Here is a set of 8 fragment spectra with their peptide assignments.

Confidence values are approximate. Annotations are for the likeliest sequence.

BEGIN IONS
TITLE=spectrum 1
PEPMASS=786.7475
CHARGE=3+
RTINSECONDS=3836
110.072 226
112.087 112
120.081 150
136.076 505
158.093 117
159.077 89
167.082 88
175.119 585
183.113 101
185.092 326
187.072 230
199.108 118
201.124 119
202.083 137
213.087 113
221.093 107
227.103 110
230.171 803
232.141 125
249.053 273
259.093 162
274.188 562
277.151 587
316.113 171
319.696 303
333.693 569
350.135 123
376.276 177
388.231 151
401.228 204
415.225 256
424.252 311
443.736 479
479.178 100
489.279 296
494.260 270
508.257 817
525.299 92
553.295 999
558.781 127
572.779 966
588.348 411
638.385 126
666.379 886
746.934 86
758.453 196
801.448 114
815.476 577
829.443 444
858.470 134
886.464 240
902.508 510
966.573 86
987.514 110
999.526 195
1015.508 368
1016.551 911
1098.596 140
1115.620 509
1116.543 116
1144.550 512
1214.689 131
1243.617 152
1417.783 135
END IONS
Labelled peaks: 175.119 = y1 +R, 232.141 = y2 +G, 388.231 = y4 +GV, 489.279 = y5 +T, 588.348 = y6 +V, 758.453 = y8 +GI, 815.476 = y9 +G, 902.508 = y10 +S, 1016.551 = y11 +N, 1115.620 = y12 +V, 1214.689 = y13 +V, 424.252 = b2 +[+229.1629]-GH, 553.295 = b3 +E, 277.151 = b3++, 666.379 = b4 +L, 333.693 = b4++, 829.443 = b5 +Y, 415.225 = b5++, 886.464 = b6 +G, 443.736 = b6++, 1015.508 = b7 +E, 508.257 = b7++, 1144.550 = b8 +E, 572.779 = b8++, 1243.617 = b9 +V, 158.093 = y1-NH3, 999.526 = y11-NH3, 1098.596 = y12-NH3, 525.299 = a3, 638.385 = a4, 801.448 = a5, 858.470 = a6, 987.514 = a7, 159.077 = internal TG, 183.113 = internal VT-H2O, 187.072 = internal GE, 201.124 = internal VT, 202.083 = internal NS, 221.093 = internal YG, 259.093 = internal EE, 316.113 = internal GEE, 350.135 = internal YGE, 479.178 = internal YGEE, 110.072 = imm H, 112.087 = imm R-NH3, 136.076 = imm Y, 230.171 = tag ion
Proposed sequence: [+229.1629]-GHELYGEEVVNSGGIVTGVGR, confident
Error: +1.2 ppm; Taxon: Drosophila melanogaster; Observed mass: 2357.221 Da; Residues the ladder does not order: G1-H2, G14-I15, G18-V19

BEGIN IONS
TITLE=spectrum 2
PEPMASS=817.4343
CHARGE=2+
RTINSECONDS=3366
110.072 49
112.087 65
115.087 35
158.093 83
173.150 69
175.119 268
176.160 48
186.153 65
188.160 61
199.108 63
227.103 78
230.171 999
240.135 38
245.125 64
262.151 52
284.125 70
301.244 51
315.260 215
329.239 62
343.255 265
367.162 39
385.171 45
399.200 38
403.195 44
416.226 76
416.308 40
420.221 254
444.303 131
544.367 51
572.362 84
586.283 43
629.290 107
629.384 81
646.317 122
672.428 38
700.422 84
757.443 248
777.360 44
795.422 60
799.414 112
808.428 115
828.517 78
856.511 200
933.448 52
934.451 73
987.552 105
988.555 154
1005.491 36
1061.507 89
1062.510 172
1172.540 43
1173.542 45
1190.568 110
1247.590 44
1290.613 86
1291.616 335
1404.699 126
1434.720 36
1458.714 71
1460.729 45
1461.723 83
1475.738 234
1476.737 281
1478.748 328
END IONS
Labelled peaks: 175.119 = y1 +R, 262.151 = y2 +S, 420.221 = y4 +GT, 646.317 = y6 +PE, 777.360 = y7 +M, 933.448 = y9 +GV, 1061.507 = y11 +GA, 1290.613 = y13 +TQ, 343.255 = b1 +[+229.1629]-L, 444.303 = b2 +T, 572.362 = b3 +Q, 629.384 = b4 +G, 700.422 = b5 +A, 757.443 = b6 +G, 856.511 = b7 +V, 987.552 = b8 +M, 158.093 = y1-NH3, 245.125 = y2-NH3, 403.195 = y4-NH3, 629.290 = y6-NH3, 1172.540 = y12-NH3, 586.283 = y12-H2O++, 315.260 = a1, 416.308 = a2, 544.367 = a3, 672.428 = a5, 828.517 = a7, 808.428 = precursor-NH3++, 199.108 = internal PE-CO, 227.103 = internal PE, 284.125 = internal PEG, 385.171 = internal PEGT, 112.087 = imm R-NH3, 230.171 = tag ion, 934.451 = y9 13C, 988.555 = b8 13C, 1062.510 = y11 13C, 1173.542 = y12-NH3 13C, 1291.616 = y13 13C
Proposed sequence: [+229.1629]-LTQGAGVMPEGTSR selected as M+1, confident
Taxon: Drosophila melanogaster; Observed mass: 1632.854 Da (M+1 peak); Residues the ladder does not order: P9-E10, G11-T12

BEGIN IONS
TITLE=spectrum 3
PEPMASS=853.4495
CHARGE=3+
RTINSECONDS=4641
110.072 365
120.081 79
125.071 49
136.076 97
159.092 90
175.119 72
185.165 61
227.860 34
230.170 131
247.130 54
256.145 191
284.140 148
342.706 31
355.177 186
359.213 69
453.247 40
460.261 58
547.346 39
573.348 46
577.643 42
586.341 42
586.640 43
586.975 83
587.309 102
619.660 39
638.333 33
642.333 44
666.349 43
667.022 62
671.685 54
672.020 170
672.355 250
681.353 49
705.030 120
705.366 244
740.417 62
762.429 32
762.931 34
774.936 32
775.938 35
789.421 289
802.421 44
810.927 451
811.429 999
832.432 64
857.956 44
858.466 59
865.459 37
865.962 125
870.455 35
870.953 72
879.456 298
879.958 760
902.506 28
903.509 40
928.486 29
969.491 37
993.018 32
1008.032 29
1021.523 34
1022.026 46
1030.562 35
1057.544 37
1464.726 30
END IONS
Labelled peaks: 247.130 = y2 +ID, 359.213 = b1 +[+229.1629]-E, 460.261 = b2 +T, 573.348 = b3 +L, 789.421 = b5 +TD, 902.506 = b6 +I, 1030.562 = b7 +Q, 810.927 = b12++, 879.456 = b13++ +H, 802.421 = b12-NH3++, 870.455 = b13-H2O++, 355.177 = internal PWA, 110.072 = imm H, 136.076 = imm Y, 159.092 = imm W, 230.170 = tag ion, 811.429 = b12++ 13C, 870.953 = b13-H2O++ 13C, 879.958 = b13++ 13C, 903.509 = b6 13C
Proposed sequence: [+229.1629]-ETLTDIQYGRVDHPWAVVID selected as M+2, fairly confident
Taxon: Drosophila melanogaster; Observed mass: 2557.327 Da (M+2 peak); Residues the ladder does not order: T4-D5, Y8-D12, P14-V18, I19-D20

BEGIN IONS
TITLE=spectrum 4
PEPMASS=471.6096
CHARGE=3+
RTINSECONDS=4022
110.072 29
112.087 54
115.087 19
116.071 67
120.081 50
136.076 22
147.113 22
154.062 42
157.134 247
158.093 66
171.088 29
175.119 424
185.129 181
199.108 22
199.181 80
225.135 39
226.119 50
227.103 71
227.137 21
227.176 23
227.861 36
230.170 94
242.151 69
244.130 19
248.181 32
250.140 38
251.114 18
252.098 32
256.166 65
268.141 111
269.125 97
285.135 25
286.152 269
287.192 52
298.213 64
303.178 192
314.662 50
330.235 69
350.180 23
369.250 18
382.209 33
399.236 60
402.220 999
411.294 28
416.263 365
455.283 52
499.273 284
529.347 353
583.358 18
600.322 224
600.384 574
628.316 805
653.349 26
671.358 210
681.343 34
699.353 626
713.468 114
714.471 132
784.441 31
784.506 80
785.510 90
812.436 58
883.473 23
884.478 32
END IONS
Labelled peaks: 175.119 = y1 +R, 303.178 = y2 +Q, 416.263 = y3 +I, 529.347 = y4 +L, 600.384 = y5 +A, 713.468 = y6 +L, 784.506 = y7 +A, 287.192 = b1 +[+229.1629]-G, 402.220 = b2 +D, 499.273 = b3 +P, 628.316 = b4 +E, 699.353 = b5 +A, 812.436 = b6 +L, 883.473 = b7 +A, 158.093 = y1-NH3, 286.152 = y2-NH3, 399.236 = y3-NH3, 583.358 = y5-NH3, 681.343 = b5-H2O, 600.322 = a4, 671.358 = a5, 784.441 = a6, 157.134 = internal AL-CO, 185.129 = internal AL, 199.108 = internal PE-CO, 199.181 = internal LI-CO, 227.103 = internal PE, 227.176 = internal LI, 242.151 = internal IQ, 256.166 = internal ALA, 298.213 = internal LAL, 369.250 = internal ALAL, 112.087 = imm R-NH3, 230.170 = tag ion, 714.471 = y6 13C, 785.510 = y7 13C, 884.478 = b7 13C
Proposed sequence: [+229.1629]-GDPEALALIQR selected as M+1, confident
Taxon: Drosophila melanogaster; Observed mass: 1411.807 Da (M+1 peak); Residues the ladder does not order: none

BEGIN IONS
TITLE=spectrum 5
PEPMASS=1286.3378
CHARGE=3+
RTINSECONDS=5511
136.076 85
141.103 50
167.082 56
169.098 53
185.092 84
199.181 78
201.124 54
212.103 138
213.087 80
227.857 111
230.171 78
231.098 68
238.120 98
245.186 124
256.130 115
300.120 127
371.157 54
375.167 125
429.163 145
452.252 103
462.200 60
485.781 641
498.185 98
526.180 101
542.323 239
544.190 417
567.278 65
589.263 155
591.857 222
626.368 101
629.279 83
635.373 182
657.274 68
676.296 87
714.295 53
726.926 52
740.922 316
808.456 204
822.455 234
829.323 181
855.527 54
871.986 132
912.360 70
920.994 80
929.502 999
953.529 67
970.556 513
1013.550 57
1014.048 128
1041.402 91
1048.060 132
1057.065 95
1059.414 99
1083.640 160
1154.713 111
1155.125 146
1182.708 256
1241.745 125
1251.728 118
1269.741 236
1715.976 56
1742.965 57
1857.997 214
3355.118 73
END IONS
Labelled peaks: 245.186 = y2 +II, 855.527 = b6, 970.556 = b7 +D, 485.781 = b7++, 1083.640 = b8 +L, 542.323 = b8++, 1182.708 = b9 +V, 591.857 = b9++, 1269.741 = b10 +S, 635.373 = b10++, 740.922 = b12++ +PN, 822.455 = b13++ +Y, 1742.965 = b14 +V, 871.986 = b14++, 1857.997 = b15 +D, 929.502 = b15++, 1013.550 = b17++ +PA, 1057.065 = b18++ +S, 953.529 = b7-NH3, 1251.728 = b10-H2O, 626.368 = b10-H2O++, 920.994 = b15-NH3++, 1048.060 = b18-H2O++, 1155.125 = b20-H2O++, 1154.713 = a9, 1241.745 = a10, 141.103 = internal PA-CO, 167.082 = internal SP-H2O, 169.098 = internal PA, 185.092 = internal SP, 201.124 = internal SI, 212.103 = internal PN, 213.087 = internal DP, 231.098 = internal TE, 238.120 = internal PAS-H2O, 256.130 = internal PAS, 300.120 = internal PSD, 371.157 = internal DPAS, 375.167 = internal PNY, 429.163 = internal PSDE, 462.200 = internal SPNY, 544.190 = internal PSDED, 589.263 = internal PNYVD, 657.274 = internal PSDEDL, 136.076 = imm Y, 230.171 = tag ion, 1014.048 = b17++ 13C
Proposed sequence: [+229.1629]-RELAGVDLVSPNYVDPASITLPSDEDLGDTEIII selected as M+1, fairly confident
Taxon: Drosophila melanogaster; Observed mass: 3855.992 Da (M+1 peak); Residues the ladder does not order: R1-V6, P11-N12, P16-A17, I19-I32

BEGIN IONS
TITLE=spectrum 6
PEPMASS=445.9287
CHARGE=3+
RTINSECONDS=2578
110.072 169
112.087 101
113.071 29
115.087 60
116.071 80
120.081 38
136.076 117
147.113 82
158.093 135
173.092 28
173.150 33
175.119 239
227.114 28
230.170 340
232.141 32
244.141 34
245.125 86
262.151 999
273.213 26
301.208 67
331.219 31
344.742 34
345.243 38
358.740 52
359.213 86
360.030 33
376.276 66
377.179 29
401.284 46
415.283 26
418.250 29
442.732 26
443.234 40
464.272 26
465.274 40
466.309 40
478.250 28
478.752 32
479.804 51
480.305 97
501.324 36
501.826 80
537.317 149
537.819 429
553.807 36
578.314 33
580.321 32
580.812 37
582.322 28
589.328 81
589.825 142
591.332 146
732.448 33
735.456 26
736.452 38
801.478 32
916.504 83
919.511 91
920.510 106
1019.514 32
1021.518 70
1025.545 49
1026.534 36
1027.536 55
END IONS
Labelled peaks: 175.119 = y1 +R, 262.151 = y2 +S, 377.179 = y3 +D, 359.213 = b1 +[+229.1629]-E, 358.740 = b2++ +K[+229.1629], 415.283 = b3++ +L, 479.804 = b4++ +E, 537.317 = b5++ +D, 158.093 = y1-NH3, 244.141 = y2-H2O, 245.125 = y2-NH3, 331.219 = a1, 112.087 = imm R-NH3, 230.170 = tag ion, 480.305 = b4++ 13C, 537.819 = b5++ 13C
Proposed sequence: [+229.1629]-EK[+229.1629]LEDSR selected as M+1, confident
Taxon: Drosophila melanogaster; Observed mass: 1334.764 Da (M+1 peak); Residues the ladder does not order: none

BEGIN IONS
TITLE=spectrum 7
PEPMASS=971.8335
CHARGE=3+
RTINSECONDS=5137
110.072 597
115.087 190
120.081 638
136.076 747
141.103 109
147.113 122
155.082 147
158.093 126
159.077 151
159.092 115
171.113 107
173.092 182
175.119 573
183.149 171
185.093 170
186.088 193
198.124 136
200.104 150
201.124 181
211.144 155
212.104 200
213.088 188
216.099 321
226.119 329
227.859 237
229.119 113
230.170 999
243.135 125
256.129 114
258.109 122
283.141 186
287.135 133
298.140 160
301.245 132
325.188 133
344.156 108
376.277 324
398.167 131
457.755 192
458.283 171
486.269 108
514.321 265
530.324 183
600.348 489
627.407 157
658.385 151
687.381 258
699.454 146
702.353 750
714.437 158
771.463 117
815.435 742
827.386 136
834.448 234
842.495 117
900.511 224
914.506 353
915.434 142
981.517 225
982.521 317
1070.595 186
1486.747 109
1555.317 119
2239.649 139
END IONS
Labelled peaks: 175.119 = y1 +R, 600.348 = y5, 687.381 = y6 +S, 834.448 = y7 +F, 981.517 = y8 +F, 458.283 = b2 +[+229.1629]-DI, 702.353 = b4 +ED, 815.435 = b5 +L, 914.506 = b6 +V, 1070.595 = b8 +GV, 158.093 = y1-NH3, 486.269 = y4-NH3, 200.104 = internal AGA, 216.099 = internal SAG, 287.135 = internal SAGA, 325.188 = internal PVQ, 120.081 = imm F, 230.170 = tag ion, 982.521 = y8 13C
Proposed sequence: [+229.1629]-DIEDLVGVSAGAAGSSSSVFFSPVQTR selected as M+1, fairly confident
Observed mass: 2912.479 Da (M+1 peak); Residues the ladder does not order: D1-I2, E3-D4, G7-V8, S9-V19, P23-T26

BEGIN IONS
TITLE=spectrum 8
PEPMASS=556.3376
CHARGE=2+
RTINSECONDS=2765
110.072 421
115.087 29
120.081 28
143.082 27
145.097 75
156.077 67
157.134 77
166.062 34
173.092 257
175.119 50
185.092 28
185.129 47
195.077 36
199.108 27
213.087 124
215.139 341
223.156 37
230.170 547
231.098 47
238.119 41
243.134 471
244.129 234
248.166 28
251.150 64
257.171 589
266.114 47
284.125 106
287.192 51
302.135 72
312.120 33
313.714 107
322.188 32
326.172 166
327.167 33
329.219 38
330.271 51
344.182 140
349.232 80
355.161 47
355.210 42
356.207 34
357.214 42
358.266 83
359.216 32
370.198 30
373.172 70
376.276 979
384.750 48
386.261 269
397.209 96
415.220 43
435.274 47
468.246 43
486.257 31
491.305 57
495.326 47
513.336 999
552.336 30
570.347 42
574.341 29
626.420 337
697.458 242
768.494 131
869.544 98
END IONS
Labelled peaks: 376.276 = y1 +K[+229.1629], 513.336 = y2 +H, 626.420 = y3 +L, 697.458 = y4 +A, 349.232 = y4++, 768.494 = y5 +A, 384.750 = y5++, 869.544 = y6 +T, 435.274 = y6++, 243.134 = b2 +LE, 344.182 = b3 +T, 415.220 = b4 +A, 486.257 = b5 +A, 358.266 = y1-H2O, 495.326 = y2-H2O, 326.172 = b3-H2O, 397.209 = b4-H2O, 468.246 = b5-H2O, 215.139 = a2, 115.087 = internal AA-CO, 143.082 = internal AA, 145.097 = internal TA-CO, 157.134 = internal AL-CO, 173.092 = internal TA, 185.129 = internal AL, 213.087 = internal ET-H2O, 223.156 = internal LH-CO, 231.098 = internal ET, 244.129 = internal TAA, 251.150 = internal LH, 284.125 = internal ETA-H2O, 302.135 = internal ETA, 322.188 = internal ALH, 357.214 = internal TAAL, 373.172 = internal ETAA, 110.072 = imm H, 230.170 = tag ion
Proposed sequence: LETAALHK[+229.1629], confident
Error: +0.6 ppm; Taxon: Drosophila melanogaster; Observed mass: 1110.661 Da; Residues the ladder does not order: L1-E2

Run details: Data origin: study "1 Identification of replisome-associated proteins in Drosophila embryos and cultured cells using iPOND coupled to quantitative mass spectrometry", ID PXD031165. The biological material was derived from Drosophila melanogaster. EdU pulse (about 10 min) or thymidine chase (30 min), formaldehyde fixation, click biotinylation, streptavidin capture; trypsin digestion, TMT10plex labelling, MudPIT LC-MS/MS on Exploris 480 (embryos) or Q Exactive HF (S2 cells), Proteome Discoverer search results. Recorded for this sample: extract: iPOND streptavidin pull-down of EdU-labelled nascent chromatin; multiplexed conditions: EdU pulse and thymidine chase replicates. Protein digestion was performed with trypsin. Ion dissociation was performed by HCD.